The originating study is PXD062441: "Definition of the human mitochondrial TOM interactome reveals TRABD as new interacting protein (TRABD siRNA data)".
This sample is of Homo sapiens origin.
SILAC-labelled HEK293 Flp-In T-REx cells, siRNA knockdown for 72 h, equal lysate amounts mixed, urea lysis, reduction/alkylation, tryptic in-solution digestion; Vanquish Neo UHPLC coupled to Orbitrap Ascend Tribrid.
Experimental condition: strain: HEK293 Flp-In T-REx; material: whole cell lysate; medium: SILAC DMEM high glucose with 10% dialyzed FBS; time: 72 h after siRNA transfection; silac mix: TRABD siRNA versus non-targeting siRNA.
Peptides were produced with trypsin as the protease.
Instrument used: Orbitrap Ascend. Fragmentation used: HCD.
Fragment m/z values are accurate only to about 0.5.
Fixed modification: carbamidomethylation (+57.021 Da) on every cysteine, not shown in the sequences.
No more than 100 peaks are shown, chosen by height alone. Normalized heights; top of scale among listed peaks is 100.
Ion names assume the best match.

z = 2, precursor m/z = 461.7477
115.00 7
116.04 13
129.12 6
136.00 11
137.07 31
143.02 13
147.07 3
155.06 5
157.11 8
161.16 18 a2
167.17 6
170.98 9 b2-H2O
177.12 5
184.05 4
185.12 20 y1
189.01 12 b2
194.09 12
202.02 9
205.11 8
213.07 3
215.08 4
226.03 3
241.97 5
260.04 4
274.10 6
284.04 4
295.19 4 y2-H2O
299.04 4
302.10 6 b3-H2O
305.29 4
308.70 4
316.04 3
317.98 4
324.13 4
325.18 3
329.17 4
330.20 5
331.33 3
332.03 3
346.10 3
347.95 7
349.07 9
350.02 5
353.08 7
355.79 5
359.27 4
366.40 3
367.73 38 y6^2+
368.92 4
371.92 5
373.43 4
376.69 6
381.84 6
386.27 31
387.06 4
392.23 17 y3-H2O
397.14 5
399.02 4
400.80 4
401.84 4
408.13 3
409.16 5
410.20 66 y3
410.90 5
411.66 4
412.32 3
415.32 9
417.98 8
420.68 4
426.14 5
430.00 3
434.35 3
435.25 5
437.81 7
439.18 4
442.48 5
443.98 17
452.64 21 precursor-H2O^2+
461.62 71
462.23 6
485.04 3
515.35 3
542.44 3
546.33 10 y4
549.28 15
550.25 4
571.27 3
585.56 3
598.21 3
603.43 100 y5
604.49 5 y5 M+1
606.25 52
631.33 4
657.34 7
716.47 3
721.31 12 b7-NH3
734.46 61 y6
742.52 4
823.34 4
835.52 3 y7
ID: STMGK(+8)PQR(+10)
Certainty: 0.99
Modified residues: a heavy SILAC label on K5 and a heavy SILAC label on R8 | Elemental formula: C24[13C]12H65N7[15N]6O12S | Monoisotopic mass: 921.4821 Da | Error: -1.4 ppm | Intensity explained: 40% | Bonds covered: 6 of 7 | Protein's organism: Homo sapiens | Order taken from the database: P6-Q7